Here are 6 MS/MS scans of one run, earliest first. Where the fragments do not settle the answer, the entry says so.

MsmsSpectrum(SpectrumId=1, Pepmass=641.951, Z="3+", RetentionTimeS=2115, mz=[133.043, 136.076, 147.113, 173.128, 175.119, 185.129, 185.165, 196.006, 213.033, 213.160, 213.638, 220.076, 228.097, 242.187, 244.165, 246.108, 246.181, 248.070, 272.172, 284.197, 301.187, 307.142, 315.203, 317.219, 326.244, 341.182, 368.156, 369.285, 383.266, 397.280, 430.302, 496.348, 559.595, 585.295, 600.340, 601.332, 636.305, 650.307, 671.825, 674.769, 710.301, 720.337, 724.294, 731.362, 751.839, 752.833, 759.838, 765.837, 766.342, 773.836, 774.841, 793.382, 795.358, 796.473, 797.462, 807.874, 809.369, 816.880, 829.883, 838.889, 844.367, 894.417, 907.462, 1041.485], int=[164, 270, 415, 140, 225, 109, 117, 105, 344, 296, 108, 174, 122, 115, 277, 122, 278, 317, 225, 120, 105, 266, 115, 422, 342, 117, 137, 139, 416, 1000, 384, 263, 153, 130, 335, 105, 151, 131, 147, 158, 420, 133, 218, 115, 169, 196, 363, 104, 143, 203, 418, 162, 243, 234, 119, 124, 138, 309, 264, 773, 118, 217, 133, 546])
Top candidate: unknown

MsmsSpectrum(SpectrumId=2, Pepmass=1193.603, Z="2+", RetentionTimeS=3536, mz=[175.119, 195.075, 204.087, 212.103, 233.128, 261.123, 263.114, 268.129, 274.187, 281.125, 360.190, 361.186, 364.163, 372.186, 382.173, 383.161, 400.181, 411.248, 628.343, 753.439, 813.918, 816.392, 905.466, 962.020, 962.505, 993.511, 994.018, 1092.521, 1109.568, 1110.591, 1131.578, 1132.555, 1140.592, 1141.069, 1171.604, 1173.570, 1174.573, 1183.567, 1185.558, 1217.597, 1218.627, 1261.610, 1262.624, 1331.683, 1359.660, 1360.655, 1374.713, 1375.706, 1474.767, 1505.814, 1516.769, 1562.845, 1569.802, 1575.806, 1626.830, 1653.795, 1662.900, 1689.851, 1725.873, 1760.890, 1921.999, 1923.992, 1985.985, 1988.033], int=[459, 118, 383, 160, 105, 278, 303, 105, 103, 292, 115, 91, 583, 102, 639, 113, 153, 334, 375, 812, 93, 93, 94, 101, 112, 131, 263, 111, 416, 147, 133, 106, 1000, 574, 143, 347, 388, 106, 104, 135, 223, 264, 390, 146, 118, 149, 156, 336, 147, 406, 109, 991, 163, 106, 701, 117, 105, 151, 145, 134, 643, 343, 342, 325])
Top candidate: NPSTPYVGPISVGM[Oxidation]TDGATIHVR with an M+1 precursor
Certainty: 99%
Modified residues: oxidation on M14
Matched peaks:
175.119  y1
195.075  b2-17
212.103  b2
274.187  y2
281.125  b3-18
360.190  internal-PYV
372.186  a4
382.173  b4-18
383.161  b4-17
400.181  b4
411.248  y3
753.439  y7
813.918  y16(2+)
816.392  b8
993.511  y19(2+)
994.018  y19(2+) iso1
1109.568  y11-64
1173.570  y11
1174.573  y11 iso1
1359.660  y13
1360.655  y13 iso1
1505.814  y15-64
1569.802  y15
1626.830  y16
1725.873  y17
1985.985  y19

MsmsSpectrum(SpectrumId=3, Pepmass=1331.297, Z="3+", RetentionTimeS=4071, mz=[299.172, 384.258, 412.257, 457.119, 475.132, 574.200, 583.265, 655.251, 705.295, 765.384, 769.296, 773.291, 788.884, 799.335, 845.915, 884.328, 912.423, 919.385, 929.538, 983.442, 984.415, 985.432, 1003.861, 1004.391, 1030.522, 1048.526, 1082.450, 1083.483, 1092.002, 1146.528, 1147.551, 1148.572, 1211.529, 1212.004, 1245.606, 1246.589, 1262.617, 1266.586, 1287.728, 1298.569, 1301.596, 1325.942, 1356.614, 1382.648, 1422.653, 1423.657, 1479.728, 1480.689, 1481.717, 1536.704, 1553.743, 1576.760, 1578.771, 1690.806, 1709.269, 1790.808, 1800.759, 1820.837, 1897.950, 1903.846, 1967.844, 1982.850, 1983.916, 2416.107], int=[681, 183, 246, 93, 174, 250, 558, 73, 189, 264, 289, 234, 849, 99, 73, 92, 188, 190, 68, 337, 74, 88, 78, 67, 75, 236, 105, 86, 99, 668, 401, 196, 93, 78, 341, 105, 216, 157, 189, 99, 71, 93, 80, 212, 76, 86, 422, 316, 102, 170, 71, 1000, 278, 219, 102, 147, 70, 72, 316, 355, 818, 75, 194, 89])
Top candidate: ALNIYSEKEVDQYQGAAQYEN[Deamidated]PPHVYALTDNMYR
Certainty: 55%
Next best: ALNIYSEKEVDQYQGAAQ[Deamidated]YENPPHVYALTDNMYR (25%); none of these (20%)
Matched peaks for the leading candidate:
299.172  b3
384.258  a4
412.257  b4
583.265  y4
788.884  y13(2+)
799.335  y6
912.423  y7
983.442  y8
1030.522  b9-18
1048.526  b9
1083.483  y18-17(2+)
1092.002  y18(2+)
1146.528  y9
1211.529  y21-17(2+)
1245.606  y10
1262.617  b11
1301.596  y22(2+)
1356.614  y23-18(2+)
1382.648  y11
1423.657  b25(2+)
1479.728  y12
1536.704  b13-17
1553.743  b13
1576.760  y13
1709.269  y29(2+)
1790.808  y30(2+)
1820.837  y15
1983.916  y16
2416.107  b21

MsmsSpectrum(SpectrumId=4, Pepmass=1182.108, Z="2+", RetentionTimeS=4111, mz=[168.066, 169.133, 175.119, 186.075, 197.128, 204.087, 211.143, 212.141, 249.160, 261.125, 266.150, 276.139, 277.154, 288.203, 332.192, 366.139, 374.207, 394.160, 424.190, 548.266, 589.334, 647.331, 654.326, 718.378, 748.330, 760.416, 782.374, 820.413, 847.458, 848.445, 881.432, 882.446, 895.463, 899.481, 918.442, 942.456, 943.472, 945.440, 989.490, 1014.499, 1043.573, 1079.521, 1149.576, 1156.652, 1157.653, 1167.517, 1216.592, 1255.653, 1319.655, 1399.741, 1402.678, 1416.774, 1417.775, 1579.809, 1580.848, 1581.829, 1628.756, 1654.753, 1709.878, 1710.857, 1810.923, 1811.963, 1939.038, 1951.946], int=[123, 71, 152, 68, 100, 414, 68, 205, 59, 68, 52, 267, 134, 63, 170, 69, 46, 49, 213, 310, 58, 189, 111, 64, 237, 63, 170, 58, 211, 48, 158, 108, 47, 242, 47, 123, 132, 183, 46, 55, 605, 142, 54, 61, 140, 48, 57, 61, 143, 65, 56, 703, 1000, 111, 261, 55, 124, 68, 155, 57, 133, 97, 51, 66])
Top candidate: YLM[Oxidation]KTEYPYLPVSIVSEGQK with an M+2 precursor
Certainty: 99%
Modified residues: oxidation on M3
Matched peaks:
249.160  a2
277.154  b2
332.192  y3
374.207  internal-PYL
394.160  internal-TEY
424.190  b3
548.266  y5
589.334  b5-64
647.331  y6
718.378  b6-64
760.416  y7
782.374  b6
847.458  y8
945.440  b7
1043.573  y10
1156.652  y11
1157.653  y11 iso1
1399.741  y13-17
1416.774  y13
1417.775  y13 iso1

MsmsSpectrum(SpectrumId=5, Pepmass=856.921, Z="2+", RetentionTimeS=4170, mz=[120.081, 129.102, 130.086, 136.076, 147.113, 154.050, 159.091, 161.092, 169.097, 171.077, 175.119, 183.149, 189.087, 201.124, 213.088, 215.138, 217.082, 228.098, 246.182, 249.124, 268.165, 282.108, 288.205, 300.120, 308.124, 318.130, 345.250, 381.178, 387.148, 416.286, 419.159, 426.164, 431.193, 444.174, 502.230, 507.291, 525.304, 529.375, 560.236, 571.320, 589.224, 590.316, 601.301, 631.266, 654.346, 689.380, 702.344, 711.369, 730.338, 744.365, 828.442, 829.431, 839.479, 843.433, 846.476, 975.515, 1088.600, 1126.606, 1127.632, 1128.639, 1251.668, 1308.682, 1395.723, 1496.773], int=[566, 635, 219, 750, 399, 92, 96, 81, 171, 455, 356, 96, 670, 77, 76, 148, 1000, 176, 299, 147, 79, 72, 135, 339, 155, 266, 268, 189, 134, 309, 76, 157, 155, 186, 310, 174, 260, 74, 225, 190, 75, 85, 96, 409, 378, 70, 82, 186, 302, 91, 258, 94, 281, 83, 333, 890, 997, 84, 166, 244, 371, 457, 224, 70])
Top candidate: SETSGYLED[Dehydrated]GYLAVVK
Certainty: 85%
Next best: none of these (15%)
Modified residues: dehydration on D9
Matched peaks:
129.102  y1-18
130.086  y1-17
136.076  immonium Y
147.113  y1
189.087  a2
217.082  b2
246.182  y2
300.120  b3-18
308.124  internal-SGY
318.130  b3
345.250  y3
387.148  b4-18
416.286  y4
431.193  internal-D[Dehydrated]GYL
444.174  b5-18
529.375  y5
846.476  y8
975.515  y9
1088.600  y10
1251.668  y11
1308.682  y12
1395.723  y13
1496.773  y14

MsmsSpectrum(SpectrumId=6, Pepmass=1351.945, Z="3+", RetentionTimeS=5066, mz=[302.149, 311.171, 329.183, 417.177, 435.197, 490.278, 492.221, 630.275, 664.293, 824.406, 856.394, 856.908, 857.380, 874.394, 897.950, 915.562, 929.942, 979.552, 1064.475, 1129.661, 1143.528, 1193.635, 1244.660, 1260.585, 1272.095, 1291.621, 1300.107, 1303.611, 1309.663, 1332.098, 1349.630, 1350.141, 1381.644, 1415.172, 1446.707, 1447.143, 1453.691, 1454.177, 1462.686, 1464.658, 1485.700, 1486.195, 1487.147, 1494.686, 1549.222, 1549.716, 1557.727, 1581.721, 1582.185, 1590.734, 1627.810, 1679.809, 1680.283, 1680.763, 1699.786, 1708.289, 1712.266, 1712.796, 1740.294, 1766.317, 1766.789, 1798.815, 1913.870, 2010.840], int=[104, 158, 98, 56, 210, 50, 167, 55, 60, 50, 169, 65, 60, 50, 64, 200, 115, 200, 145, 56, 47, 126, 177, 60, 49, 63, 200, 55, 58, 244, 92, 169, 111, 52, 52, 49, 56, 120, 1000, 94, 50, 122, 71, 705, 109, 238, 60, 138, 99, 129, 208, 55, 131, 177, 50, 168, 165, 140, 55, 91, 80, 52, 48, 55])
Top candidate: NLTEDGPFWPEVGSGIC[Carbamidomethyl]C[Carbamidomethyl]GIFGSSGDDVDRLGFAMLR with a sodium ion in place of a proton (+21.982 Da) (unlocalised)
Certainty: 40%
Next best: none of these (60%)
Matched peaks:
311.171  b3-18
329.183  b3
490.278  y4
630.275  b6
856.394  b8-18
857.380  b8-17
874.394  b8
1446.707  y13-18
1464.658  b13
1581.721  y29-18(2+)
1582.185  y29-17(2+)
1590.734  y29(2+)
1680.763  b31(2+)
1712.796  y31(2+)
1798.815  y33(2+)
1913.870  y35(2+)

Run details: Source organism: Dreissena polymorpha. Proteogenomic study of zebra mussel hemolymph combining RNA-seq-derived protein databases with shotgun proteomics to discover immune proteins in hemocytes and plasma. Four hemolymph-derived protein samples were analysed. enzyme=trypsin. For these measurements the instrument was Q Exactive.